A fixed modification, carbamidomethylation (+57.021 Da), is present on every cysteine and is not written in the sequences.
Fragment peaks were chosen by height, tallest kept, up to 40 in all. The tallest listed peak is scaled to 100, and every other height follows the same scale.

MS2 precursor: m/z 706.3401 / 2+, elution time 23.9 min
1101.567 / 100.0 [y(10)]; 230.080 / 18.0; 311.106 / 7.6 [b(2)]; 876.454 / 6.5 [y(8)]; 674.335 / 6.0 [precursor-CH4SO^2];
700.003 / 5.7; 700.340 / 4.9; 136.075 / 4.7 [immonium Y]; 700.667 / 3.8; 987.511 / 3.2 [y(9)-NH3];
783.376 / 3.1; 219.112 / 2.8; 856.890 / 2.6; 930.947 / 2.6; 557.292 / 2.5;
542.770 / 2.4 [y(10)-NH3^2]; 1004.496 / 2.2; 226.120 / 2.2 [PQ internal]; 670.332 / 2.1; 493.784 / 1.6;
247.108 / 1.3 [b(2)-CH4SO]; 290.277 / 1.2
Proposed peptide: YM[Oxidation]PQNACVIATK - 60% / none of these - 40%

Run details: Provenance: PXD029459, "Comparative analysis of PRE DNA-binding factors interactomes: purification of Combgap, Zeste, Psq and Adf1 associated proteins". Sample: Drosophila melanogaster. Sample details: strain: S2 cells; material: nuclear extract; extract: immunoprecipitation eluate. The proteins were cleaved with trypsin. Spectrometer: Orbitrap Fusion Lumos.